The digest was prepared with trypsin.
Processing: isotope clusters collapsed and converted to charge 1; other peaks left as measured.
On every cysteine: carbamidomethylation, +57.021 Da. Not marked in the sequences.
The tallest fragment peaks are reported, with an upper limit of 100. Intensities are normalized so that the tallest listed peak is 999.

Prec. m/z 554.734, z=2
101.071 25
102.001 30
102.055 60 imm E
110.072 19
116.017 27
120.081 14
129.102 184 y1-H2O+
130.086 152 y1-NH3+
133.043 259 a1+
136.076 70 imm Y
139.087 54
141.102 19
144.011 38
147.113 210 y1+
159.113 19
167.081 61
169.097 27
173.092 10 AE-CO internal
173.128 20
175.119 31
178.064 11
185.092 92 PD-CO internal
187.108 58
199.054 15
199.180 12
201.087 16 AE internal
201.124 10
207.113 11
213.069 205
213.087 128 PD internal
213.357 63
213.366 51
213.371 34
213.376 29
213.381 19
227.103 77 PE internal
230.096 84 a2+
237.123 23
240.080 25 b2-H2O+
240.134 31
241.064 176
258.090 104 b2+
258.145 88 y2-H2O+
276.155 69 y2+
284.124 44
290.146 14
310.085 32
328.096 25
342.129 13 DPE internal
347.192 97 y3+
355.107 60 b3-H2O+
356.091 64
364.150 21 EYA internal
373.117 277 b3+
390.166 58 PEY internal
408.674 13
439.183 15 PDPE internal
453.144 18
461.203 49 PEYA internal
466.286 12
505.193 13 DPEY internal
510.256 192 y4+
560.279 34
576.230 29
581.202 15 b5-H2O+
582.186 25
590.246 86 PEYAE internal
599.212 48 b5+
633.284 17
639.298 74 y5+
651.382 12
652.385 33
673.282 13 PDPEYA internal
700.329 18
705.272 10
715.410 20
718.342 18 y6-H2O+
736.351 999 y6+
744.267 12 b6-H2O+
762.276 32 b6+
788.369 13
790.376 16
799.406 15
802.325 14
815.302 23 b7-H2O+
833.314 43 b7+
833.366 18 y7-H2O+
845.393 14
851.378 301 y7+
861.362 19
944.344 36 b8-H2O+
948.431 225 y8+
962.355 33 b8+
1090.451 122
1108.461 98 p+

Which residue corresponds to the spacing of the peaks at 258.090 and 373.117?
The observed gap, 115.027, agrees with the residue mass of aspartate (D), 115.027.

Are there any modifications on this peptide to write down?
Nope.

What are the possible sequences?
CPDPEYAEK 99%

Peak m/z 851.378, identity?
Ion y7+ is the peak at m/z 851.378: the last 7 residues (DPEYAEK), charge 1+.

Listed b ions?
b2, b3, b5, b6, b7 and b8.